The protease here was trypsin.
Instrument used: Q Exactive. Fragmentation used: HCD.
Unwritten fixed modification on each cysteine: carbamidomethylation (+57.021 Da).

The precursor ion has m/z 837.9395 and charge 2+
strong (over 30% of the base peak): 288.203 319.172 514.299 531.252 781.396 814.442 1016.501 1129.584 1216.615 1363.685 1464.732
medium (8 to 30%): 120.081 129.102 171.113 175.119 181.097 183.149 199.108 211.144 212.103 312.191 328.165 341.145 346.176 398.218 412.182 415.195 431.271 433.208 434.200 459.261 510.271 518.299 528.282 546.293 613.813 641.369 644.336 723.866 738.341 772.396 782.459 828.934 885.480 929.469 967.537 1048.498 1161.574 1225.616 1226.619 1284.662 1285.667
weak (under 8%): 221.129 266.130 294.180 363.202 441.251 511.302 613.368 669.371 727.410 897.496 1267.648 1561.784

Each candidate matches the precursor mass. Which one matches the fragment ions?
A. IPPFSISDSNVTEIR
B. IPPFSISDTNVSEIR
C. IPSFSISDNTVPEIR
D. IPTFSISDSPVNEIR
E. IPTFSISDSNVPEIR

Option E, IPTFSISDSNVPEIR.

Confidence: 99%
Peak assignments: 175.12 y1 | 288.20 y2 | 514.30 y4 | 613.37 y5 | 727.41 y6 | 814.44 y7 | 929.47 y8 | 1016.50 y9 | 1129.58 y10 | 1216.62 y11 | 1363.69 y12 | 1464.73 y13 | 1561.78 y14 | 781.40 y14^2 | 211.14 b2 | 312.19 b3 | 459.26 b4 | 546.29 b5 | 1161.57 b11 | 723.87 y13-H2O^2 | 772.40 y14-H2O^2 | 294.18 b3-H2O | 441.25 b4-H2O | 528.28 b5-H2O | 641.37 b6-H2O | 183.15 a2 | 518.30 a5 | 828.93 prec-H2O^2 | 171.11 int(PT-CO) | 181.10 int(PT-H2O) | 199.11 int(PT) | 328.17 int(PTF-H2O) | 346.18 int(PTF) | 433.21 int(PTFS) | 120.08 immonium F